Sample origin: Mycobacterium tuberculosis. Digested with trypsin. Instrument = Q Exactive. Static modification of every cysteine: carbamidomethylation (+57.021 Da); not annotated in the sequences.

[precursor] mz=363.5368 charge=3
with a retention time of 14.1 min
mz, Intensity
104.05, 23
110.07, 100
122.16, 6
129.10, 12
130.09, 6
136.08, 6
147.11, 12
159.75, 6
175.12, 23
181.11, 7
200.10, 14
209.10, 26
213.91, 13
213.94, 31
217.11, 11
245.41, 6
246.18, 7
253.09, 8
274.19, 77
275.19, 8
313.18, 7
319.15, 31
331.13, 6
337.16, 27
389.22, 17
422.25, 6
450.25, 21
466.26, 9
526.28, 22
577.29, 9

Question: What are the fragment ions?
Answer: y1 = 175.12, y2 = 274.19, y3 = 389.22, y4 = 526.28, b2 = 209.10, b3 = 337.16, b4 = 450.25, b3-H2O = 319.15, a2 = 181.11, a4 = 422.25, internal HD = 253.09, H immonium = 110.07

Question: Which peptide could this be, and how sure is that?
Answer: HAQLIHDVR
Estimated confidence: almost certain, 99%

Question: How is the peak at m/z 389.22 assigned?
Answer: The ion at m/z 389.22 is y3, corresponding to the last 3 residues (DVR), charge 1+.